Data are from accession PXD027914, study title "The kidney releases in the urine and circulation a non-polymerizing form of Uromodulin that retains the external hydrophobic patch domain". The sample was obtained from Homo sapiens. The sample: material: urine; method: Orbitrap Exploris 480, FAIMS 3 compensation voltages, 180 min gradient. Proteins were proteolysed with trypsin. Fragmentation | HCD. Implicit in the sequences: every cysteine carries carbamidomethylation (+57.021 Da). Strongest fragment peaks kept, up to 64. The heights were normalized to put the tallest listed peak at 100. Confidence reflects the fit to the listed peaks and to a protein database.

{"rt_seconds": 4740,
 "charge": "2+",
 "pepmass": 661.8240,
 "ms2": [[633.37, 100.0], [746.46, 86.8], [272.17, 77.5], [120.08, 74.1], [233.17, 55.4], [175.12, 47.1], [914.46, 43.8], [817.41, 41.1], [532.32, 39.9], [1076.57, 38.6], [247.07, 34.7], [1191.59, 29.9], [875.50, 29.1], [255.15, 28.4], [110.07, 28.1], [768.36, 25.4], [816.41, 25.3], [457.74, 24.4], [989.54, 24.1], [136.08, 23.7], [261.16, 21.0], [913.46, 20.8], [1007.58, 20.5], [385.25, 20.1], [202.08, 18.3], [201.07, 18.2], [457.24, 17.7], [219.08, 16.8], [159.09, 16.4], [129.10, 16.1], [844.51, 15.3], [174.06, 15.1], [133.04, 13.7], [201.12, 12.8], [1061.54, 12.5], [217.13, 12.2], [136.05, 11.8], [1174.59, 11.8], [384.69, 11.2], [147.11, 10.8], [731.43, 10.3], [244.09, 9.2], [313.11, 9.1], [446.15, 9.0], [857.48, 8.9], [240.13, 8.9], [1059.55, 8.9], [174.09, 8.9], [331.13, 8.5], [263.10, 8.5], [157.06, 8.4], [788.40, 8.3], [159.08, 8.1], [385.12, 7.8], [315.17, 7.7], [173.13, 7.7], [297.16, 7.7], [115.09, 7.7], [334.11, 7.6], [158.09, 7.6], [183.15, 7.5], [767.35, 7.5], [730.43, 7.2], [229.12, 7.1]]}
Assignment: MDSNELTFIPR (99%)
Modified residues: none
Theoretical neutral mass: 1321.6336 Da
Precursor mass error: -0.1 ppm
Share of listed intensity explained: 56%
Peak assignments: {"y1+": 175.12, "y2+": 272.17, "y3+": 385.25, "y4+": 532.32, "y5+": 633.37, "y6+": 746.46, "y7+": 875.50, "y8+": 989.54, "y9+": 1076.57, "b2+": 247.07, "b3+": 334.11, "y1-NH3+": 158.09, "y2-NH3+": 255.15, "y7-H2O+": 857.48, "y9-NH3+": 1059.55, "a2+": 219.08, "internal SN-CO": 174.09, "internal SN": 202.08, "internal FI-CO": 233.17, "internal NE": 244.09, "internal FI": 261.16, "internal DSNE": 446.15, "Imm-F": 120.08}